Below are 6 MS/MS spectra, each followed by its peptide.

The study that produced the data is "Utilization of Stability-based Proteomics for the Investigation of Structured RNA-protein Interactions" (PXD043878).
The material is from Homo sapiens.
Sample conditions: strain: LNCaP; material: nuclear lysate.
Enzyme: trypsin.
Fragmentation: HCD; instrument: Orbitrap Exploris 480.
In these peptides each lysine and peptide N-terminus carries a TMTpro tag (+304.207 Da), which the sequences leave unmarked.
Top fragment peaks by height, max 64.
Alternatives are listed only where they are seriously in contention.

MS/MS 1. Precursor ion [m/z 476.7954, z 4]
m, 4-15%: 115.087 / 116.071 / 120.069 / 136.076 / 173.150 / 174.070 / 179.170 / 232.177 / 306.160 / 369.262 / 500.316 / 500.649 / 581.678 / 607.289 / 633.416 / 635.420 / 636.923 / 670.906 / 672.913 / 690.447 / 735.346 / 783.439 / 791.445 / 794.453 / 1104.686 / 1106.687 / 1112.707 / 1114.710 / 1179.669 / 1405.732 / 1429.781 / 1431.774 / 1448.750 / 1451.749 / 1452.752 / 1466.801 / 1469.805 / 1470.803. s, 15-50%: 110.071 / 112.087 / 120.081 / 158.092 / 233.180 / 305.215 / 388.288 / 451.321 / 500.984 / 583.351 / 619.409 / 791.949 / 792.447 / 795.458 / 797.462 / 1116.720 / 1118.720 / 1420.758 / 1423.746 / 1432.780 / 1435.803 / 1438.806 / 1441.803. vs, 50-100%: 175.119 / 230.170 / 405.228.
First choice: KKQSDVMR (confidence 0.99)
Molecular formula: C64[13C]21H149N17[15N]6O22S | Matched intensity: 26% | Backbone bonds with an ion: 6 of 7 | Order not shown by the fragments: S4-D5
Marked peaks:
imm. R-NH3 112.087
y1-NH3 158.092
y1 175.119
intact tag 305.215
y2 306.160
b1 2+ 369.262
y3 405.228
b5 3+ 500.649
y5 607.289
y6 735.346

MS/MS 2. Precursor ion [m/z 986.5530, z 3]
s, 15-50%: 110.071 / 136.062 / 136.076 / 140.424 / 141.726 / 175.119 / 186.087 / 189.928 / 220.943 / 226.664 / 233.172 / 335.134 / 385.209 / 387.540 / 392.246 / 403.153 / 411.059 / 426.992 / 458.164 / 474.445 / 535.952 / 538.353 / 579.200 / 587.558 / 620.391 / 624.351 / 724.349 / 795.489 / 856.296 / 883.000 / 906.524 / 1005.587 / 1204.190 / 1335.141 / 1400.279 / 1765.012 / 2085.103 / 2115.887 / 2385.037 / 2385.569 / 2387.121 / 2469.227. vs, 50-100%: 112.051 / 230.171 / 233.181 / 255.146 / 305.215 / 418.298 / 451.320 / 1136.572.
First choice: LTTTGQVTSPVKGASFVTSTNPR (confidence 0.90)
Molecular formula: C117[13C]14H219N31[15N]4O41 | Matched intensity: 30% | Backbone bonds with an ion: 7 of 22 | Order not shown by the fragments: T4-Q6, T8-S9, P10-K12, G13-P22
Marked peaks:
y1 175.119
y2-NH3 255.146
intact tag 305.215
int VTSP 385.209
b1 418.298
b3 620.391
y14 2+ 883.000
b6 906.524
b7 1005.587
y11 1136.572
y14 1765.012

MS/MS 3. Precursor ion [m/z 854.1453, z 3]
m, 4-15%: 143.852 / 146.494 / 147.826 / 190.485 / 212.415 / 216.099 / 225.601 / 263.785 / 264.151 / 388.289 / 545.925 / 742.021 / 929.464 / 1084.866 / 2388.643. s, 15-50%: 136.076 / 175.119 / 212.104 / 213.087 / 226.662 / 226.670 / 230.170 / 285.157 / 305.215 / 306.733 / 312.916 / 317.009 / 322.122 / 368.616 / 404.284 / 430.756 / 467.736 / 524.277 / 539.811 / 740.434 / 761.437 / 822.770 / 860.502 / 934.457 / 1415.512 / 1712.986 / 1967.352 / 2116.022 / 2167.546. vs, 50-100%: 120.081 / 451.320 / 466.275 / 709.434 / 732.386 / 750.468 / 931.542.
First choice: VIEDVAFACALTSSVPTTK (confidence 0.90)
Molecular formula: C102[13C]14H192N22[15N]4O35S | Matched intensity: 31% | Backbone bonds with an ion: 6 of 18 | Order not shown by the fragments: I2-D4, F7-V15, P16-T18
Marked peaks:
imm. F 120.081
intact tag 305.215
int FAC 322.122
b1 404.284
y1 451.320
y4 750.468
b4 761.437
b5 860.502
b6 931.542

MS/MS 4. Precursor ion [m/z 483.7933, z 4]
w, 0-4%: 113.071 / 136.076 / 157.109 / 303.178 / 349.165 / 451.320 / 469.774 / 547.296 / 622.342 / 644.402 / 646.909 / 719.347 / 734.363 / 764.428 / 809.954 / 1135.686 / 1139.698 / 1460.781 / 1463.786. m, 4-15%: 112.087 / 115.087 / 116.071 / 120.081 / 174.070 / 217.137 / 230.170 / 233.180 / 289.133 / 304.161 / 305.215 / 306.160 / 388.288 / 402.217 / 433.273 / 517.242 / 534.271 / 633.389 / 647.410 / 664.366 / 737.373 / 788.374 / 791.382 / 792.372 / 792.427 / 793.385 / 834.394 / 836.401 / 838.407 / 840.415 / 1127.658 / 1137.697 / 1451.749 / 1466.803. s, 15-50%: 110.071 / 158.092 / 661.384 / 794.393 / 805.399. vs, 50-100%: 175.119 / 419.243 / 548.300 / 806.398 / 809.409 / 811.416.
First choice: KAADEAKMR (confidence 0.90)
Molecular formula: C65[13C]21H149N17[15N]6O23S | Matched intensity: 20% | Backbone bonds with an ion: 3 of 8 | Order not shown by the fragments: K1-D4, E5-K7
Marked peaks:
imm. R-NH3 112.087
y1-H2O 157.109
y1-NH3 158.092
y1 175.119
y2-NH3 289.133
intact tag 305.215
y2 306.160
y5 2+ 469.774

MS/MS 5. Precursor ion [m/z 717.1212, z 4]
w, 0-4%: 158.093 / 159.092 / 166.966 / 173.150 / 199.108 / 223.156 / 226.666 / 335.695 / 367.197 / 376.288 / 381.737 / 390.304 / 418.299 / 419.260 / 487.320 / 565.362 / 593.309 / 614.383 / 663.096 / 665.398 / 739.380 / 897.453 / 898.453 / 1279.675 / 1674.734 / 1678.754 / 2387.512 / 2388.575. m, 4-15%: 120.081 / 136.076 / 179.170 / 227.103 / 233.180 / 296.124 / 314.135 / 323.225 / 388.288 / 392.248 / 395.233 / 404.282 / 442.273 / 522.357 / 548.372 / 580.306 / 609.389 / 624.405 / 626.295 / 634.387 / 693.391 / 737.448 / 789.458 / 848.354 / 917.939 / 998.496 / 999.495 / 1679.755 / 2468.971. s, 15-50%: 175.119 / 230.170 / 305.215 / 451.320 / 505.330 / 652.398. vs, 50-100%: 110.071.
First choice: VTFHIEPYSNRDDQNMYK (confidence 0.90)
Molecular formula: C115[13C]14H195N29[15N]4O38S | Matched intensity: 56% | Backbone bonds with an ion: 7 of 17 | Order not shown by the fragments: I5-E6, P7-M16
Marked peaks:
imm. H 110.071
imm. F 120.081
imm. Y 136.076
int EP-CO 199.108
int EP 227.103
intact tag 305.215
a1 376.288
b4 2+ 395.233
b1 404.282
y1 451.320
b2-H2O 487.320
b2 505.330
y2 614.383
a3 624.405
b3-H2O 634.387
b3 652.398
b4 789.458
y12 2+ 917.939

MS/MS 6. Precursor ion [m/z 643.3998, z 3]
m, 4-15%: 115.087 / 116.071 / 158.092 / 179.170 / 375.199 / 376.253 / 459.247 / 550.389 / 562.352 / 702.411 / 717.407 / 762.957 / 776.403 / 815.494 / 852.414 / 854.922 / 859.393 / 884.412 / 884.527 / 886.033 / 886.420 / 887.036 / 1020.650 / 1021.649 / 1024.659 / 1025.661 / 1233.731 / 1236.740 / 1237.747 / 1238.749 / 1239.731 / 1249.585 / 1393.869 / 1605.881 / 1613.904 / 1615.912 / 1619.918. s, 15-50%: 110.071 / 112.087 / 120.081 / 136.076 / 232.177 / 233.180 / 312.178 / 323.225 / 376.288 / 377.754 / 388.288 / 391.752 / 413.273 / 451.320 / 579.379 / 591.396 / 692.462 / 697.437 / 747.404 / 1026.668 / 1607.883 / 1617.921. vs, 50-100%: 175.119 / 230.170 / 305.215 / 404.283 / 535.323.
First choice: VMPDGKIQK (confidence 0.99)
Molecular formula: C68[13C]21H153N15[15N]6O22S | Matched intensity: 36% | Backbone bonds with an ion: 6 of 8 | Order not shown by the fragments: P3-D4, G5-K6
Marked peaks:
intact tag 305.215
a1 376.288
b1 404.283
y1 451.320
b2 535.323
y2-NH3 562.352
y2 579.379
y5 2+ 591.396
y3 692.462
y7 2+ 697.437
int PDGK 702.411
b4 747.404
y8 2+ 762.957
int PDGKI 815.494
y7 1393.869